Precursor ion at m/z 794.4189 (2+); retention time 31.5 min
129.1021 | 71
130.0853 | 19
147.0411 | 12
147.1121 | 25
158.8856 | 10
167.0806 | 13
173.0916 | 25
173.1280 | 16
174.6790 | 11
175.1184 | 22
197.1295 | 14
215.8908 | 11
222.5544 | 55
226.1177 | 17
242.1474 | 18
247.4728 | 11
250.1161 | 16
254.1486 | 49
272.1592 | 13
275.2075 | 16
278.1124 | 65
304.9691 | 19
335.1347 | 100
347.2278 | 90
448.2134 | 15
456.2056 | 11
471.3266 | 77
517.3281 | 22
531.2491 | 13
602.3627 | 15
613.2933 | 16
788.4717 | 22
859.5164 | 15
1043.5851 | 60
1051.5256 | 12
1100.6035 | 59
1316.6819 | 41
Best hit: ATVSEGPSASVMPVKK
P(correct): 99%
Modified residues: none; Molecular formula: C68H118N18O23S; Calculated mass: 1586.8338 Da; Precursor error: -6.6 ppm; Explained intensity: 45%; Cleavages seen: 9 of 15; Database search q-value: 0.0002; From protein: Phosphatidylinositol 4-phosphate 5-kinase type-1 alpha (Pip5k1a, P70182); Protein positions: 33-48; Organism: Mus musculus; Measured neutral mass: 1586.823 Da; Order not shown by the fragments: A1-T2, S4-E5, P7-A9, S10-V11, P13-V14
Peak annotations:
mz,ion
147.11,y1+
275.21,y2+
471.33,y4+
602.36,y5+
788.47,y7+
1043.59,y10+
1100.60,y11+
1316.68,y13+
173.09,b2+
272.16,b3+
129.10,y1-H2O+
130.09,y1-NH3+
254.15,b3-H2O+

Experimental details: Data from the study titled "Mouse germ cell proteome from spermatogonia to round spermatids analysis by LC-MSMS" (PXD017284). Derived from Mus musculus. Proteolysis was carried out with trypsin. Spectra were acquired by HCD fragmentation; the instrument was Q Exactive HF.